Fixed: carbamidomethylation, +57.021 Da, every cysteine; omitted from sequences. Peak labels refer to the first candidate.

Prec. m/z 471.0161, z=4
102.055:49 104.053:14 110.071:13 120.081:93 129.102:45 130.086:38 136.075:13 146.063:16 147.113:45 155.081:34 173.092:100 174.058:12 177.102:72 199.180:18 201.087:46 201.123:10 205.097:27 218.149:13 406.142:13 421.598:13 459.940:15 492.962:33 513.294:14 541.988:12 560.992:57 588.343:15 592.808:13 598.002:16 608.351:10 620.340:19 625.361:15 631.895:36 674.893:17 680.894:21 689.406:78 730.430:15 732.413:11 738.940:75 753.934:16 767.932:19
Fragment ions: y1 +K (147.113) | y2 +A (218.149) | y11++ (631.895) | y11+++ (421.598) | y12++ +D (689.406) | y12+++ (459.940) | y13++ +V (738.940) | y13+++ (492.962) | y14+++ +F (541.988) | y15+++ +G (560.992) | b2 +AE (201.087) | y1-H2O (129.102) | y1-NH3 (130.086) | y2-NH3 (201.123) | y12-NH3++ (680.894) | y13-NH3++ (730.430) | a2 (173.092) | int(GF-CO) (177.102) | int(GF) (205.097) | Imm-E (102.055) | Imm-H (110.071) | Imm-F (120.081)
Possible peptides:
  AEGFVDALHRVRQIAAK	fairly confident, 90%
PTMs: none | Chemical formula: C83H137N27O23 | Mass error: -1.5 ppm | Cleavages seen: 7 of 16 | Source protein: Far upstream element-binding protein 3 (FUBP3, Q96I24) | Location: 16-32 | Observed mass: 1880.035 Da | Residues the ladder does not order: A1-E2, A7-A15

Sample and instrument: The sample was prepared from Homo sapiens. Conditions of this sample: material: brain; extract: sarkosyl-insoluble fraction; method: label-free LC-MS/MS, Q Exactive Plus. The peptides come from proteins digested with trypsin. The spectra were recorded with HCD fragmentation.